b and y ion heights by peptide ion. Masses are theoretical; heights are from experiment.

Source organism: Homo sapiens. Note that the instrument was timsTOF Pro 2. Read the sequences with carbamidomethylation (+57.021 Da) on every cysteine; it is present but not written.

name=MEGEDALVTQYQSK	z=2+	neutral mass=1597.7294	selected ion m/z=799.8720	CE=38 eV
No. m/z Abund label
1 234.1448 100 y2
2 261.0904 71 b2
3 318.1118 65 b3
4 447.1544 52 b4
5 525.2667 35 y4
6 562.1813 37 b5
7 633.2184 41 b6
8 653.3253 69 y5
9 746.3026 70 b7
10 754.3730 64 y6
11 845.3710 40 b8
12 853.4414 94 y7
13 946.4186 40 b9
14 966.5255 34 y8
15 1037.5626 50 y9
16 1152.5895 44 y10
$$$$

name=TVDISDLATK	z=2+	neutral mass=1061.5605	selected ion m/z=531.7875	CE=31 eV
No. m/z Abund label
1 248.1605 12 y2
2 316.1503 32 b3
3 319.1976 12 y3
4 429.2344 9 b4
5 432.2816 16 y4
6 516.2664 22 b5
7 547.3086 10 y5
8 631.2933 13 b6
9 634.3406 88 y6
10 747.4247 42 y7
11 862.4517 100 y8
12 961.5201 8 y9
$$$$

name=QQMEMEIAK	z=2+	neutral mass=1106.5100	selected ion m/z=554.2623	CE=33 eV
No. m/z Abund label
1 218.1499 55 y2
2 257.1244 77 b2
3 331.2340 58 y3
4 388.1649 77 b3
5 460.2766 54 y4
6 591.3171 62 y5
7 720.3597 52 y6
8 851.4001 100 y7
$$$$

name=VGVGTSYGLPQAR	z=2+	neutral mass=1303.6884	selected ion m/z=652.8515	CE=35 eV
No. m/z Abund label
1 313.1870 57 b4
2 471.2674 72 y4
3 501.2668 26 b6
4 584.3515 39 y5
5 641.3729 100 y6
6 664.3301 43 b7
7 721.3516 66 b8
8 804.4363 45 y7
9 834.4356 27 b9
10 891.4683 56 y8
11 992.5160 29 y9
12 1049.5375 43 y10
13 1130.5841 15 b12
14 1148.6058 30 y11
15 1205.6273 35 y12
$$$$

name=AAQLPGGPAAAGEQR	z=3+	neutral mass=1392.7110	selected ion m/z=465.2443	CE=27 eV
No. m/z Abund label
1 384.2242 84 b4
2 489.2416 78 y4
3 560.2787 67 y5
4 631.3158 87 y6
5 692.3726 100 b8
6 763.4097 21 b9
$$$$

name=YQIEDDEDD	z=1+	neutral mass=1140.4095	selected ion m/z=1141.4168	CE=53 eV
No. m/z Abund label
1 292.1292 25 b2
2 405.2133 39 b3
3 534.2559 69 b4
4 649.2828 71 b5
5 737.2108 99 y6
6 764.3098 65 b6
7 850.2949 54 y7
8 893.3523 100 b7
9 1008.3793 39 b8
$$$$

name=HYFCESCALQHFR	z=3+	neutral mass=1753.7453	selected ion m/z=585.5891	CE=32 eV
No. m/z Abund label
1 301.1295 26 b2
2 322.1874 31 y2
3 350.6981 38 y5(2+)
4 369.1392 20 b5(2+)
5 386.2166 29 y6(2+)
6 412.6552 17 b6(2+)
7 448.1979 97 b3
8 459.2463 20 y3
9 466.2320 33 y7(2+)
10 509.7480 17 y8(2+)
11 587.3049 100 y4
12 608.2286 43 b4
13 654.2846 39 y10(2+)
14 700.3889 65 y5
15 717.2899 23 b11(2+)
16 727.8188 28 y11(2+)
17 737.2712 79 b5
18 771.4260 39 y6
19 809.3505 40 y12(2+)
20 824.3032 23 b6
21 931.4567 24 y7
22 984.3339 21 b7
23 1018.4887 17 y8
24 1055.3710 18 b8
25 1147.5312 6 y9
26 1168.4551 15 b9
27 1296.5135 9 b10
28 1307.5620 5 y10
$$$$